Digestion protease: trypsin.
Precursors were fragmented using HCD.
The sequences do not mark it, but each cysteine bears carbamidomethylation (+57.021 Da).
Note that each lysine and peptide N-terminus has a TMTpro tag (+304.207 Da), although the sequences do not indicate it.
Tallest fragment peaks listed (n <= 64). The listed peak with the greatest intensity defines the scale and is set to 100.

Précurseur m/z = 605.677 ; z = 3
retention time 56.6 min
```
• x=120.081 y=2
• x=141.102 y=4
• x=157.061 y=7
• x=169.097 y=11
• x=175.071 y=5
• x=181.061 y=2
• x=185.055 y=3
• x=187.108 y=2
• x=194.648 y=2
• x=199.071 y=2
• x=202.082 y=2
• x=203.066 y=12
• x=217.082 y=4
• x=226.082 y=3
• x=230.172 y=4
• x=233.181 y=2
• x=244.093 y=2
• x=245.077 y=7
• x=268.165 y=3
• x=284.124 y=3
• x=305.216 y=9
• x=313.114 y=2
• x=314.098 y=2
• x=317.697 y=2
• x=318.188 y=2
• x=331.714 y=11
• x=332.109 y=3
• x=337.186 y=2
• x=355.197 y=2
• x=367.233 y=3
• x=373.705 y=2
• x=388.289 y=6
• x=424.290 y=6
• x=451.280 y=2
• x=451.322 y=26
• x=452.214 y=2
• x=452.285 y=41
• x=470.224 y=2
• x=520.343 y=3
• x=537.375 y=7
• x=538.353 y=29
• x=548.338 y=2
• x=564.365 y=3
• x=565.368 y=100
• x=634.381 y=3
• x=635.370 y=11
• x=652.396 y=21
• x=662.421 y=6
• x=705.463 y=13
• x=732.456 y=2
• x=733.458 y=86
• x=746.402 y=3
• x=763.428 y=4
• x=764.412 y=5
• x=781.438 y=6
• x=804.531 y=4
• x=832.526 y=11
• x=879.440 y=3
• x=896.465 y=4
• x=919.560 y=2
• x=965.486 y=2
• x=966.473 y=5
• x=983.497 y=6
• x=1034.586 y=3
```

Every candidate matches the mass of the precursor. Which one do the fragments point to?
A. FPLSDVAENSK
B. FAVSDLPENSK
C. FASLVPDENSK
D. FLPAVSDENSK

D, which is FLPAVSDENSK.

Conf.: high, 99%
Assigned peaks: 565.37 b2 | 733.46 b4 | 452.29 b1 | 538.35 y2 | 451.32 y1 | 652.40 y3 | 705.46 a4 | 203.07 int(SD) | 832.53 b5 | 635.37 y3-NH3 | 169.10 int(PA) | 305.22 cleaved tag | 537.38 a2 | 245.08 int(DE) | 424.29 a1 | 662.42 b3 | 983.50 y6 | 781.44 y4 | 175.07 int(SD-CO) | 764.41 y4-NH3 | 966.47 y6-NH3 | 217.08 int(DE-CO) | 763.43 y4-H2O | 896.47 y5 | 141.10 int(PA-CO) | 804.53 a5 | 226.08 int(EN-H2O) | 332.11 int(SDE) | 520.34 y2-H2O | 1034.59 b7 | 879.44 y5-NH3 | 634.38 y3-H2O | 185.06 int(SD-H2O) | 268.17 int(PAV) | 470.22 int(PAVSD) | 187.11 int(VS) | 965.49 y6-H2O | 202.08 int(NS) | 919.56 b6 | 314.10 int(SDE-H2O) | 318.19 y3-NH3²⁺ | 317.70 y3-H2O²⁺ | 244.09 int(EN) | 120.08 immonium F | 355.20 int(PAVS)